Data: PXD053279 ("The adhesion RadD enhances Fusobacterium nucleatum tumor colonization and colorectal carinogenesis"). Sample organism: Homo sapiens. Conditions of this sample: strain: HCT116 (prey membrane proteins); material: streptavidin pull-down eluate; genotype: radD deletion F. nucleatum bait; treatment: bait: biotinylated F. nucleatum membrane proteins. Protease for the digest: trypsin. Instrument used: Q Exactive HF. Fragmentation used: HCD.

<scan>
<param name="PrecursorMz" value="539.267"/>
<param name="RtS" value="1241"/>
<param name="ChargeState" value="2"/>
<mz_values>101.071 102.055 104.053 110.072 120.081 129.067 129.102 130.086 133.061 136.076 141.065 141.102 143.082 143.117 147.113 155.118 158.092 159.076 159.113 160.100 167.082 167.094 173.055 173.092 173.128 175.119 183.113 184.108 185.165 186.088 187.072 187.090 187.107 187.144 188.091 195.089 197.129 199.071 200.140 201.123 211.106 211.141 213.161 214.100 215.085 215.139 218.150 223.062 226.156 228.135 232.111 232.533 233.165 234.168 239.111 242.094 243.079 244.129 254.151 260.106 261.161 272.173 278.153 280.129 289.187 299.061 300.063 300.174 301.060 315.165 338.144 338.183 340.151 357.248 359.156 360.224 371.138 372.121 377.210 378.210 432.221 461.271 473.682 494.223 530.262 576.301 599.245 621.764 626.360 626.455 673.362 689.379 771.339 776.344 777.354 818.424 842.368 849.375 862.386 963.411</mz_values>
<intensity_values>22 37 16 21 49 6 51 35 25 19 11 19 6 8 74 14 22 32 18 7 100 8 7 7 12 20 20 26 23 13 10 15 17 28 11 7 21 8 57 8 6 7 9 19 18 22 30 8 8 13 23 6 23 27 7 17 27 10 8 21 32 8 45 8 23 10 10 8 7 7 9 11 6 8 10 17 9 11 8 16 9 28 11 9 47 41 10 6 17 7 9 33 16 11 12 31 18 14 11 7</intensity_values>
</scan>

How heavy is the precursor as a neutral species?
M = (m/z − 1.00728) × 2 = 1076.519 Da.

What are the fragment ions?
147.113 y(1) +K | 218.150 y(2) +A | 289.187 y(3) +A | 360.224 y(4) +A | 461.271 y(5) +T | 576.301 y(6) +D | 689.379 y(7) +L | 818.424 y(8) +E | 260.106 b(2) +QM | 129.102 y(1)-H2O | 130.086 y(1)-NH3 | 200.140 y(2)-H2O | 201.123 y(2)-NH3 | 242.094 b(2)-H2O | 243.079 b(2)-NH3 | 371.138 b(3)-H2O | 372.121 b(3)-NH3 | 599.245 b(5)-H2O | 771.339 b(7)-H2O | 842.368 b(8)-H2O | 101.071 a(1) | 232.111 a(2) | 530.262 precursor-H2O²⁺ | 244.129 internal TAA | 315.165 internal TAAA | 359.156 internal DTAA | 102.055 imm E | 104.053 imm M

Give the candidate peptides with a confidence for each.
QMELDTAAAK (0.99)

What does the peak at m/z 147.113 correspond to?
That's y(1) at m/z 147.113, in other words the last residue (K), charge 1+.

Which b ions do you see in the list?
b2.

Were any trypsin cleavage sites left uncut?
None present.

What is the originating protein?
RelA-associated inhibitor (PPP1R13L, Q8WUF5), residues 29 to 38.